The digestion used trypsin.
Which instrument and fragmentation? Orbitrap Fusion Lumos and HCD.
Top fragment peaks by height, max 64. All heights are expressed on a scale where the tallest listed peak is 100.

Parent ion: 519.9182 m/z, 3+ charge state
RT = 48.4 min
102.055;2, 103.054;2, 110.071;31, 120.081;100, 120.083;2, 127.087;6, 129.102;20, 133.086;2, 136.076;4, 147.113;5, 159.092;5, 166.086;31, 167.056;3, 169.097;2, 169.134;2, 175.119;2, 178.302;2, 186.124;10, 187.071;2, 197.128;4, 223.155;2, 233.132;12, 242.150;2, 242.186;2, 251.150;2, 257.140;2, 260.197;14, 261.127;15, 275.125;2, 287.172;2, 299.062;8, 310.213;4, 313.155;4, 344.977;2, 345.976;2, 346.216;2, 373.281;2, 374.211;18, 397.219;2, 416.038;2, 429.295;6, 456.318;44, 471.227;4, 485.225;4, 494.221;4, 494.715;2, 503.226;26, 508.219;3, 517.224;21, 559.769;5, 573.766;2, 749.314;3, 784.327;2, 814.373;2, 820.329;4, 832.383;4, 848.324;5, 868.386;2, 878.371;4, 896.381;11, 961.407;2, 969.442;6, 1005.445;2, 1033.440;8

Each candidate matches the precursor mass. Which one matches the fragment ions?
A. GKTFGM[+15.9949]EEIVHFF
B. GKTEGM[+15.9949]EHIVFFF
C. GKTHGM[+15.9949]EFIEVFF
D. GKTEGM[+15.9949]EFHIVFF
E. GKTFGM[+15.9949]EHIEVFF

Select D (GKTEGM[+15.9949]EFHIVFF). Count the b and y ions that match: 5 for A, 5 for B, 5 for C, 9 for D and 5 for E.

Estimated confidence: 99%
Annotation: 166.09 = y1, 313.16 = y2, 186.12 = b2, 287.17 = b3, 749.31 = b7, 896.38 = b8, 1033.44 = b9, 517.22 = b9++, 573.77 = b10++, 169.10 = b2-NH3, 832.38 = b8-CH4SO, 878.37 = b8-H2O, 969.44 = b9-CH4SO, 508.22 = b9-H2O++, 868.39 = a8, 1005.45 = a9, 187.07 = int. EG, 223.16 = int. HI-CO, 251.15 = int. HI, 102.06 = immonium E, 110.07 = immonium H, 120.08 = immonium F